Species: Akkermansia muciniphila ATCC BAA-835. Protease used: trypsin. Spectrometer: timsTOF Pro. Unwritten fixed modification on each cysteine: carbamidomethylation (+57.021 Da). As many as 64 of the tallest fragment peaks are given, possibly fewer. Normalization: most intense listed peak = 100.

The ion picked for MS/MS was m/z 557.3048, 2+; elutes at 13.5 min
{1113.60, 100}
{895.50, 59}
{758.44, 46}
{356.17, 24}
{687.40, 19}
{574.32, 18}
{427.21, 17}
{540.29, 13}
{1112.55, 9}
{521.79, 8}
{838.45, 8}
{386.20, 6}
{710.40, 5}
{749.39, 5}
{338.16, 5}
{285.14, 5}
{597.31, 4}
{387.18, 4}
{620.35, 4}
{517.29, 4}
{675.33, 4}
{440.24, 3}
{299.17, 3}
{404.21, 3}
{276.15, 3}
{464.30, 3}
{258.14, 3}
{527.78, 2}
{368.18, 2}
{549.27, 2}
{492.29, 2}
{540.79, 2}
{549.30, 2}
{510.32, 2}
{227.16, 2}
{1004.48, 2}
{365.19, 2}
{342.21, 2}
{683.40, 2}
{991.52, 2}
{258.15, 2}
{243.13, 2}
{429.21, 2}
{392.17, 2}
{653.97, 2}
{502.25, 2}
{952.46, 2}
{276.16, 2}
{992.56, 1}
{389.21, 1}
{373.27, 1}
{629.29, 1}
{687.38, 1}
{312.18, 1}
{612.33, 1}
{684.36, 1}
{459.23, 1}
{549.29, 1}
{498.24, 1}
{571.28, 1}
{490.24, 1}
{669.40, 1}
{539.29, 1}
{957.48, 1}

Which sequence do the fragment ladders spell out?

The 2+ precursor at m/z 557.3048 corresponds to a neutral mass of 1112.595 Da.

Reading the y ions from the C-terminus, with water plus a proton (19.018) as the start:
y(n) 404.21: +385.19 = a gap, not read here
y(n) 517.29: +113.08 = L/I
y(n) 574.32: +57.03 = G
y(n) 687.40: +113.08 = L/I
y(n) 758.44: +71.04 = A
y(n) 895.50: +137.06 = H
MH+ minus the last y ion: 218.10 = possibly A + F (order not shown)

b series, read from the N-terminus, beginning at a proton (1.007):
b(n) 356.17: +355.16 = a gap, not read here
b(n) 427.21: +71.04 = A
b(n) 540.29: +113.08 = L/I
b(n) 597.31: +57.02 = G
b(n) 710.40: +113.09 = L/I
b(n) 838.45: +128.05 = Q
End of the b ladder to MH+ - H2O: 257.14 = possibly E + K, or R + T (order not shown)

Result: [gap 218.10]HALGLQ[gap 257.14], incomplete where a mass is shown. Each L may be isoleucine.

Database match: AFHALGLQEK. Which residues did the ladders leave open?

218.10: AF, 218.106 by calculation
257.14: EK, 257.138 by calculation
The whole peptide comes to 1112.598 Da, against 1112.595 measured.

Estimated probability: 0.99
Ion assignments:
y3: 404.21
y4: 517.29
y5: 574.32
y6: 687.40
y7: 758.44
y8: 895.50
y9 2+: 521.79
b3: 356.17
b4: 427.21
b5: 540.29
b6: 597.31
b7: 710.40
b8: 838.45
y2-H2O: 258.15
y3-H2O: 386.20
y3-NH3: 387.18
y6-H2O: 669.40
b3-H2O: 338.16
prec: 1113.60
int(FH): 285.14
int(GLQ): 299.17